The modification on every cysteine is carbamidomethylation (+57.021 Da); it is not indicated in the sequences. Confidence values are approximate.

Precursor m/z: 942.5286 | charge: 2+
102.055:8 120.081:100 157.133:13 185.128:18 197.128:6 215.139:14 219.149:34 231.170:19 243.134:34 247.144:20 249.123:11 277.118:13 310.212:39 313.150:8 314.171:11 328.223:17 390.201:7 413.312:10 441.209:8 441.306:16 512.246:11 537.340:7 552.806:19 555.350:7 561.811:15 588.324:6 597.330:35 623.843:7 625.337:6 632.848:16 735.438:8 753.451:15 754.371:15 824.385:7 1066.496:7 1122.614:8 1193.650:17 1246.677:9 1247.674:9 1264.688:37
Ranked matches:
  LTLLGGPTPNTGAALEFVL (confidence 99%)
PTMs: none
Formula: C87H142N20O26
Calculated mass: 1883.0404 Da
Error: +1.2 ppm
Backbone bonds with an ion: 9 of 18
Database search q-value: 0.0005
Source protein: Collagen alpha-3(VI) chain (Col6a3, E9PWQ3)
Position in protein: 1095-1113
Organism: Mus musculus
Neutral mass: 1883.043 Da
Stretches of unproven order: L1-T2, P7-T8, P9-G12, L15-F17, V18-L19
Labelled peaks:
231.170  y2
215.139  b2
328.223  b3
441.306  b4
555.350  b6
753.451  b8
1122.614  b12
1193.650  b13
1264.688  b14
197.128  b2-H2O
310.212  b3-H2O
537.340  b6-H2O
735.438  b8-H2O
1246.677  b14-H2O
413.312  a4
157.133  AL-CO internal
185.128  AL internal
219.149  FV-CO internal
243.134  LE internal
247.144  FV internal
249.123  EF-CO internal
277.118  EF internal
313.150  TPN internal
314.171  ALE internal
390.201  LEF internal
441.209  PNTGA internal
512.246  PNTGAA internal
102.055  E immonium
120.081  F immonium
1247.674  b14-H2O 13C

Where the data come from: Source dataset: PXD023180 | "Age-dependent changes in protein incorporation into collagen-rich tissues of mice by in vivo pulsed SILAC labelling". The sample is from Mus musculus. Sample conditions: treatment: pulsed SILAC heavy lysine diet. Cleaved with trypsin. Fragmentation technique: HCD.